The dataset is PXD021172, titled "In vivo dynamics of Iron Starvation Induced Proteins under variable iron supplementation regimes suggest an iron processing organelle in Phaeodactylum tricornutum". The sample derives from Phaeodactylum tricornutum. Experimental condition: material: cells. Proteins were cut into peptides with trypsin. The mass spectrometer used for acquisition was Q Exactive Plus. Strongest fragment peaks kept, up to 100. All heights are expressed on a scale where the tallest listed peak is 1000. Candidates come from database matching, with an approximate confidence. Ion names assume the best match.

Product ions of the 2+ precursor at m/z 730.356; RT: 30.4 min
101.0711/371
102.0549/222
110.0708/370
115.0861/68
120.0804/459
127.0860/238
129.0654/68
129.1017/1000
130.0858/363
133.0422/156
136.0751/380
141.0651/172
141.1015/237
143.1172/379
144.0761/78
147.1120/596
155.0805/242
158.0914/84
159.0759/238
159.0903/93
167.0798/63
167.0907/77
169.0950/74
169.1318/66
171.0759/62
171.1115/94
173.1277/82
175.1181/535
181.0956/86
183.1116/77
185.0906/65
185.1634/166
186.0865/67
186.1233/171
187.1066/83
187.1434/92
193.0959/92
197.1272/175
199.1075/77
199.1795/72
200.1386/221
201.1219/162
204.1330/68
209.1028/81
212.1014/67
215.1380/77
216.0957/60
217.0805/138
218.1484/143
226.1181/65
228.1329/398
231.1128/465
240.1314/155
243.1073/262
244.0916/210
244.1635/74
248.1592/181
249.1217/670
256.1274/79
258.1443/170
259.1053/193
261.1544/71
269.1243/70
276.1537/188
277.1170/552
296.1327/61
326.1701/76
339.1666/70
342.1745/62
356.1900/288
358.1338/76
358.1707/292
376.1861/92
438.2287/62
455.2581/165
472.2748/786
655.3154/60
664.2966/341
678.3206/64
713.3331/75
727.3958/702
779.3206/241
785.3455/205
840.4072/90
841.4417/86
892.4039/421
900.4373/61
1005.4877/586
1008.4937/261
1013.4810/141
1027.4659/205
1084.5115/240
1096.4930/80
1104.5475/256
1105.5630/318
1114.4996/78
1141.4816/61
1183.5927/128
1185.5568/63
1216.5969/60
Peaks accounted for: y1 +K (147.11); y2 +E (276.15); y4 +PV (472.27); y7 +PGT (727.40); y8 +N (841.44); y9 +D(cam) (1013.48); y10 +A (1084.51); y11 +V (1183.59); b2 +EF (277.12); b3 +V (376.19); y1-18 (129.10); y1-17 (130.09); y2-18 (258.14); b2-18 (259.11); b3-18 (358.17); a1 (102.05); a2 (249.12); internal PGT (256.13); internal NPG (269.12); internal PVE (326.17); internal AD(cam)N (358.13); imm(F) (120.08)
Best hit: EFVAD(cam)NPGTPVEK
Confidence: 90%
Close rivals: -
Formula: C64H98N16O23
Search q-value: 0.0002
Taxon: Phaeodactylum tricornutum